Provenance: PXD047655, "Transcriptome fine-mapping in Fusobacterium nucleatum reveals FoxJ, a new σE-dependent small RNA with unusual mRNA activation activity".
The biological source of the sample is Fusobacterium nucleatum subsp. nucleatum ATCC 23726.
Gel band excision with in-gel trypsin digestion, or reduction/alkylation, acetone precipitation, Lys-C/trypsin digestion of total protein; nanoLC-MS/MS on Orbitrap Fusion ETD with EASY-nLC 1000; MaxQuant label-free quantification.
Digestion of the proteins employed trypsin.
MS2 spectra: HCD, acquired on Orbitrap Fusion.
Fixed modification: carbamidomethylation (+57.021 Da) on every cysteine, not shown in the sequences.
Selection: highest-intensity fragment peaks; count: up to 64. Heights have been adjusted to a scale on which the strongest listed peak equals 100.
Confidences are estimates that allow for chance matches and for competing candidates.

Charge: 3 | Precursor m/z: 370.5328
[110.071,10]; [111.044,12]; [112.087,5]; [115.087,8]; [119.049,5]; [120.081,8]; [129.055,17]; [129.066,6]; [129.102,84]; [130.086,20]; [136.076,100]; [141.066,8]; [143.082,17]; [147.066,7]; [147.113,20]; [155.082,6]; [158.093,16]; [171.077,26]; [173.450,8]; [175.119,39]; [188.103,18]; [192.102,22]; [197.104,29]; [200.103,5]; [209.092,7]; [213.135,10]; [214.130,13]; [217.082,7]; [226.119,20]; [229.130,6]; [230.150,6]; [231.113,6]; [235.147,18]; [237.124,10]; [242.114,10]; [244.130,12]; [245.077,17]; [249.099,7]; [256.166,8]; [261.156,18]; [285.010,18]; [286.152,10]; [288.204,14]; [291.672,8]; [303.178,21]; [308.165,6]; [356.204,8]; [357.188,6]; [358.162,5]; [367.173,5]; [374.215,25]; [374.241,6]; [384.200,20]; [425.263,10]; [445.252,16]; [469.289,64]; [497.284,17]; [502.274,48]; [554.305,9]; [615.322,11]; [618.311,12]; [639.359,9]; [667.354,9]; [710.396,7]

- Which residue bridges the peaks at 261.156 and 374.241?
  For a gap of 113.085, the match is leucine or isoleucine (L/I), with residue mass 113.084.

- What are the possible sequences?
  VYTKDEINK (98%)

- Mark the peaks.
  147.113 y1
261.156 y2
374.241 y3
618.311 y5
129.102 y1-18
130.086 y1-17
244.130 y2-17
235.147 a2
136.076 imm. Y

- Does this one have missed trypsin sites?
  1, located after K4.

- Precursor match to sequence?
  The error is +0.1 ppm, given a calculated m/z of 370.5328.